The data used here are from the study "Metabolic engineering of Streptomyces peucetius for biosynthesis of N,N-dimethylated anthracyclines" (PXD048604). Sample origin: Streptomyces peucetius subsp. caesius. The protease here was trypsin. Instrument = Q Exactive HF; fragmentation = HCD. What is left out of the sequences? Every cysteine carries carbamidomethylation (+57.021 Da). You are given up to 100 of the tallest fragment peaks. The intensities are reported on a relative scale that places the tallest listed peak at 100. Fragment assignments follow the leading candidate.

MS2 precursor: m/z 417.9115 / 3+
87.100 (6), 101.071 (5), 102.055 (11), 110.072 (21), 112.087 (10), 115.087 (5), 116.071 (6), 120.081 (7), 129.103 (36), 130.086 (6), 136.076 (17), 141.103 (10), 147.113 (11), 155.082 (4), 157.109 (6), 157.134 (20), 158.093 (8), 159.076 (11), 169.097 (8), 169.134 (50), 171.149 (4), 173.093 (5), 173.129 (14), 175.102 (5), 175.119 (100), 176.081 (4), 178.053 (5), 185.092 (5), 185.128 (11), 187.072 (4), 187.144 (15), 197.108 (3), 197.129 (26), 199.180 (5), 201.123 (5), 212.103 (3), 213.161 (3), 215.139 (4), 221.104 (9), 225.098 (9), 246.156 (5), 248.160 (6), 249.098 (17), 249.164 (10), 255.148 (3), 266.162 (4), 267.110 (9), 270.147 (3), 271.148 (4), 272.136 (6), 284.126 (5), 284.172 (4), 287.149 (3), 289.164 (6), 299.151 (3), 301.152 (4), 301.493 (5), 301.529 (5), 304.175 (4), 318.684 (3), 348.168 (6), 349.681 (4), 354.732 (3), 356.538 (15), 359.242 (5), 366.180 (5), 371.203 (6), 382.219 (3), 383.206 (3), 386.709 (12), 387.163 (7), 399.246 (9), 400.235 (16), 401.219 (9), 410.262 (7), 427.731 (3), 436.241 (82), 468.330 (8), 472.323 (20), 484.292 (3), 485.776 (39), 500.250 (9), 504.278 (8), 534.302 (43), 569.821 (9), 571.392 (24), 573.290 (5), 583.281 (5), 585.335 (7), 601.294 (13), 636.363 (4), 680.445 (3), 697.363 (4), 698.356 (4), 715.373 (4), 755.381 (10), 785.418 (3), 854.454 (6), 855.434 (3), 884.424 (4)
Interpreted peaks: 175.119 y(1) | 436.241 y(8) 2+ | 534.302 y(10) 2+ | 485.776 y(9) 2+ | 157.134 a(2) | 356.538 y(10) 3+ | 386.709 y(7) 2+ | 102.055 imm(E) | 185.128 b(2) | 755.381 y(7)-NH3 | 112.087 imm(R-NH3) | 401.219 y(3) | 569.821 y(11) 2+ | 158.093 y(1)-NH3 | 854.454 y(8)-NH3 | 157.109 y(1)-H2O | 698.356 y(6)-NH3 | 349.681 y(6)-NH3 2+ | 383.206 y(3)-H2O | 427.731 y(8)-NH3 2+
Candidates, best first: {"IAPVVGSARPER": "very strong"}
Formula: C54H94N18O16; Calculated mass: 1250.7095 Da; Precursor mass error: +2.5 ppm; Share of listed intensity explained: 39%; Bonds covered: 7 of 11; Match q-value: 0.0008; Precursor neutral mass: 1250.713 Da; Residues the ladder does not order: G6-R9, P10-E11
Looks chimeric with: TLRDDPADAETLSHK, 4+, precursor 417.96. Ions: 147.113 y(1) | 215.139 b(2) | 284.172 y(2) | 371.203 y(3) | 484.292 y(4) | 585.335 y(5) | 601.294 b(5) | 785.418 y(7)